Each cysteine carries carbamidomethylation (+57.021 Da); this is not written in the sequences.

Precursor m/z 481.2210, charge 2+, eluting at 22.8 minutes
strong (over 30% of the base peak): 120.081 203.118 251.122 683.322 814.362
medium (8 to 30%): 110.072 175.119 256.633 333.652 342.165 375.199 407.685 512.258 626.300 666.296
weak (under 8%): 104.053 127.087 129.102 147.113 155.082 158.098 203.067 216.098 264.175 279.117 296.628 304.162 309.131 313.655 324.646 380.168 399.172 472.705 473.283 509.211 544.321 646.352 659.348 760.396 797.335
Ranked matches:
  FMGNHAER, probability 0.99
Formula: C40H60N14O12S
Calculated monoisotopic mass: 960.4236 Da
Mass error: +4.0 ppm
Matched intensity: 75%
Bond coverage: 7 of 7
Source protein: Protein-glutamine gamma-glutamyltransferase E (TGM3, Q08188)
Protein positions: 145-152
Species: Homo sapiens
Precursor neutral mass: 960.427 Da
Fragment matches:
m/z 175.119: y1+
m/z 304.162: y2+
m/z 375.199: y3+
m/z 512.258: y4+
m/z 256.633: y4++
m/z 626.300: y5+
m/z 313.655: y5++
m/z 683.322: y6+
m/z 342.165: y6++
m/z 814.362: y7+
m/z 407.685: y7++
m/z 279.117: b2+
m/z 666.296: y6-NH3+
m/z 333.652: y6-NH3++
m/z 797.335: y7-NH3+
m/z 399.172: y7-NH3++
m/z 251.122: a2+
m/z 472.705: precursor-NH3++
m/z 309.131: GNH internal
m/z 380.168: GNHA internal
m/z 104.053: M immonium
m/z 110.072: H immonium
m/z 120.081: F immonium

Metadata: The material is from Homo sapiens. Sample conditions: material: stimulated saliva; extract: LysC and trypsin digest; method: nano-LC C18 reversed phase, Q Exactive HF, top12 DDA HCD. Precursors were fragmented using HCD.